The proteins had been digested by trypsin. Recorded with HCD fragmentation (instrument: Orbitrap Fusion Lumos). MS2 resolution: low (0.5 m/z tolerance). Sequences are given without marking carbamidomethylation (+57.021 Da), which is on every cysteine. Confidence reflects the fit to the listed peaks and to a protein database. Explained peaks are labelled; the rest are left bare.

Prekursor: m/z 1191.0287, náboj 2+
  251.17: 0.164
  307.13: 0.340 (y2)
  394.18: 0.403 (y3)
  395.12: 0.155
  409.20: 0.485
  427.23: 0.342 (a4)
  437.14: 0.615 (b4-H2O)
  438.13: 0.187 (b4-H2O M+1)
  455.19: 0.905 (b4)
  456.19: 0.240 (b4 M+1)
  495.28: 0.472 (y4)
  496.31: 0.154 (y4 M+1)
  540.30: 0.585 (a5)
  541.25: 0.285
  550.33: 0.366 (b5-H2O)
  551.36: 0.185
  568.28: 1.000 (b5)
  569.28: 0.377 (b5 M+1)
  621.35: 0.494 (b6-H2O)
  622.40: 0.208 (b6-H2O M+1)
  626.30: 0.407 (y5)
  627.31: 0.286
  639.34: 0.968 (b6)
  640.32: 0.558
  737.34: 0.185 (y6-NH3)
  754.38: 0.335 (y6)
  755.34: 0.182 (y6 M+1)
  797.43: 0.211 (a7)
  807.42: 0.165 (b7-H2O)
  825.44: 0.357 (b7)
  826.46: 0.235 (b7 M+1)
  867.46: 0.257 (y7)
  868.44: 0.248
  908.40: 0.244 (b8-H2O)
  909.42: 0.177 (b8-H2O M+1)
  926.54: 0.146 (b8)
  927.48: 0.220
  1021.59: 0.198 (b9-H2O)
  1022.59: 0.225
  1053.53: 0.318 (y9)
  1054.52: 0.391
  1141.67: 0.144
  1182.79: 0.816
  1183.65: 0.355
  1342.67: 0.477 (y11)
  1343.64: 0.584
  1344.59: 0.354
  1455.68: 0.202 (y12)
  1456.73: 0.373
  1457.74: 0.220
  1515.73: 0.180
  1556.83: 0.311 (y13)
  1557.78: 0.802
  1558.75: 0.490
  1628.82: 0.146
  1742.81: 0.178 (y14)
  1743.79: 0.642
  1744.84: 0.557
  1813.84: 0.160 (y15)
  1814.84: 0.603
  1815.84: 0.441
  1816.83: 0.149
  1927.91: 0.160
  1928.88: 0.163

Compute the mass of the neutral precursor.
2380.043 Da, from (m/z − 1.00728) × 2.

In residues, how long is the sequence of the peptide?
Residue count: 20.

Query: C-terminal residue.
It is lysine (K).

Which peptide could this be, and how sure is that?
ETSHLAWTICEGELQMTSCK (confidence 99%)

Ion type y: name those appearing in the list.
y2, y3, y4, y5, y6, y7, y9, y11, y12, y13, y14 and y15.